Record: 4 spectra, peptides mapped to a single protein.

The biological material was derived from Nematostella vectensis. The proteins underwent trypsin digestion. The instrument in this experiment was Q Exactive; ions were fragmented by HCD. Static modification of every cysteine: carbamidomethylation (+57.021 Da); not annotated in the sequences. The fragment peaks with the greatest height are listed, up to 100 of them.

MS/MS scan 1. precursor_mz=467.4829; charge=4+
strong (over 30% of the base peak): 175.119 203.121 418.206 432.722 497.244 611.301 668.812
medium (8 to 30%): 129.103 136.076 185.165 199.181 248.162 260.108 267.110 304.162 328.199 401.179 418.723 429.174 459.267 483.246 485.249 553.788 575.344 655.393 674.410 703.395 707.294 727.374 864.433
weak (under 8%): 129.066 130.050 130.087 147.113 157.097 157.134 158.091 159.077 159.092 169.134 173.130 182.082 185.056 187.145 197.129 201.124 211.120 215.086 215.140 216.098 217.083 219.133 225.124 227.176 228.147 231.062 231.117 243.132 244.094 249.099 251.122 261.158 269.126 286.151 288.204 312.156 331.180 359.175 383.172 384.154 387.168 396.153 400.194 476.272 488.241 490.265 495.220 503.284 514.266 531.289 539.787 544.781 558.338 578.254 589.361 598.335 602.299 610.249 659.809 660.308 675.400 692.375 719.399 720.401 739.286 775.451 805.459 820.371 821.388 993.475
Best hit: ARQELEHELDDLNER [firm, 99%]
Annotated peaks:
mz,ion
175.119,y1
304.162,y2
418.206,y3
531.289,y4
820.371,y13++
228.147,b2
485.249,b4
598.335,b5
727.374,b6
864.433,b7
432.722,b7++
993.475,b8
497.244,b8++
553.788,b9++
611.301,b10++
668.812,b11++
158.091,y1-NH3
286.151,y2-H2O
400.194,y3-H2O
401.179,y3-NH3
514.266,y4-NH3
211.120,b2-NH3
488.241,b8-H2O++
544.781,b9-H2O++
602.299,b10-H2O++
659.809,b11-H2O++
660.308,b11-NH3++
215.140,internal-EL-CO
216.098,internal-NE-CO
225.124,internal-EL-H2O
231.062,internal-DD
243.132,internal-EL
244.094,internal-NE
249.099,internal-EH-H2O
267.110,internal-EH
396.153,internal-EHE
495.220,internal-HELD

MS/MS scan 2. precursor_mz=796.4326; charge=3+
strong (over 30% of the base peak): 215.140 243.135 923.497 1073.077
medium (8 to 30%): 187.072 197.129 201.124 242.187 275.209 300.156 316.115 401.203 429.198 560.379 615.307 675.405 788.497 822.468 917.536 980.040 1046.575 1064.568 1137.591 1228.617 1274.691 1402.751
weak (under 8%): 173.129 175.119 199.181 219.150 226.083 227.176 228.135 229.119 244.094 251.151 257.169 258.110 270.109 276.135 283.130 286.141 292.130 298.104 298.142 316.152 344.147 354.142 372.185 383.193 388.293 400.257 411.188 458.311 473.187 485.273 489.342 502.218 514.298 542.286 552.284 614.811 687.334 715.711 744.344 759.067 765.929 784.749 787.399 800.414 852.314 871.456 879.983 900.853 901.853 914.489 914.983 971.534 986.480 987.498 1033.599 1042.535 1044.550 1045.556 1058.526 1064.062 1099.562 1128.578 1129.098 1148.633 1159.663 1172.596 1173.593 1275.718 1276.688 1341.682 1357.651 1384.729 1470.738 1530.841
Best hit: LEGEISDLKQDIEELDATLKK [firm, 99%]
Annotated peaks:
mz,ion
275.209,y2
388.293,y3
489.342,y4
560.379,y5
675.405,y6
788.497,y7
917.536,y8
1046.575,y9
1159.663,y10
1274.691,y11
1402.751,y12
1530.841,y13
765.929,y13++
822.468,y14++
879.983,y15++
923.497,y16++
980.040,y17++
1073.077,y19++
1137.591,y20++
243.135,b2
300.156,b3
429.198,b4
542.286,b5
744.344,b7
1228.617,b11
614.811,b11++
1341.682,b12
1470.738,b13
1384.729,y12-H2O
914.489,y16-H2O++
914.983,y16-NH3++
971.534,y17-NH3++
1064.062,y19-H2O++
1064.568,y19-NH3++
1128.578,y20-H2O++
411.188,b4-H2O
215.140,a2
401.203,a4
173.129,internal-IS-CO
187.072,internal-EG
201.124,internal-IS
229.119,internal-DL
242.187,internal-LK
244.094,internal-QD
298.104,internal-EGE-H2O
298.142,internal-ISD-H2O
316.115,internal-EGE
316.152,internal-ISD
485.273,internal-DLKQ

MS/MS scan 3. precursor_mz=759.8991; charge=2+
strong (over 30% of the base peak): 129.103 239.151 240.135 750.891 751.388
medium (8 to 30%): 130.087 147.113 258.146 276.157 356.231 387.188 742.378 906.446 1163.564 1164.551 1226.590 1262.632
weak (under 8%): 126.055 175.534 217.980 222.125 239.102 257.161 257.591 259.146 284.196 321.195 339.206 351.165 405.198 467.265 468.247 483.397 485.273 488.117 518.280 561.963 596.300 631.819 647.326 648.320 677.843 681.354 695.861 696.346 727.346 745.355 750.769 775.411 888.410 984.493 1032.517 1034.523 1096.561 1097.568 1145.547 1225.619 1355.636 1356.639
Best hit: QKVEQMKEIEEK [firm, 99%]
Annotated peaks:
mz,ion
147.113,y1
276.157,y2
405.198,y3
518.280,y4
647.326,y5
775.411,y6
1034.523,y8
1163.564,y9
1262.632,y10
631.819,y10++
695.861,y11++
257.161,b2
356.231,b3
485.273,b4
129.103,y1-H2O
130.087,y1-NH3
258.146,y2-H2O
387.188,y3-H2O
1145.547,y9-H2O
239.151,b2-H2O
240.135,b2-NH3
339.206,b3-NH3
467.265,b4-H2O
468.247,b4-NH3
596.300,b5-NH3
727.346,b6-NH3
984.493,b8-NH3
1097.568,b9-NH3
1225.619,b10-H2O
1355.636,b11-NH3
677.843,b11-H2O++
750.891,p-H2O++
751.388,p-NH3++

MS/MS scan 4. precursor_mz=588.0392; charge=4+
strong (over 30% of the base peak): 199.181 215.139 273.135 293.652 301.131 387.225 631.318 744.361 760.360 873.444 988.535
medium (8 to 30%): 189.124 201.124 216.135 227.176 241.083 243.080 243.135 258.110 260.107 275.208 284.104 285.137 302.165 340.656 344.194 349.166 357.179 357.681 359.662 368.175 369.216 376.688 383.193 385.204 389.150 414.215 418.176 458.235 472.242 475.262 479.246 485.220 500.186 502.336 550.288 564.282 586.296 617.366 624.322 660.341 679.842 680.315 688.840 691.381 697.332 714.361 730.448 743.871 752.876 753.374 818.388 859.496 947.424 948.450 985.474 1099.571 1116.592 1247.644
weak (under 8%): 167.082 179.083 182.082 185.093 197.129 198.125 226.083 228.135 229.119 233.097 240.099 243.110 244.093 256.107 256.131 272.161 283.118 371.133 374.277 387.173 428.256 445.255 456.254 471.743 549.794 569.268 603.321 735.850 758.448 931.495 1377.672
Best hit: SKQNQQMQEMQEELDQVKK [firm, 99%]
Annotated peaks:
mz,ion
275.208,y2
374.277,y3
502.336,y4
617.366,y5
730.448,y6
859.496,y7
988.535,y8
1116.592,y9
1247.644,y10
624.322,y10++
688.840,y11++
752.876,y12++
818.388,y13++
216.135,b2
344.194,b3
458.235,b4
586.296,b5
293.652,b5++
714.361,b6
357.681,b6++
1099.571,y9-NH3
549.794,y9-H2O++
550.288,y9-NH3++
679.842,y11-H2O++
743.871,y12-H2O++
744.361,y12-NH3++
198.125,b2-H2O
569.268,b5-NH3
285.137,b5-NH3++
697.332,b6-NH3
349.166,b6-NH3++
357.179,internal-LDQ
389.150,internal-MQE
753.374,y12++ 13C

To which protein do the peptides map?
Myosin motor domain-containing protein (NEMVEDRAFT_v1g60683, A7RUF8).

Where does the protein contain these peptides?
QKVEQMKEIEEK (133-144), LEGEISDLKQDIEELDATLKK (225-245), ARQELEHELDDLNER (417-431), SKQNQQMQEMQEELDQVKK (476-494).

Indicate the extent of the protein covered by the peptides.
The covered part amounts to 67 of 513 residues (13%).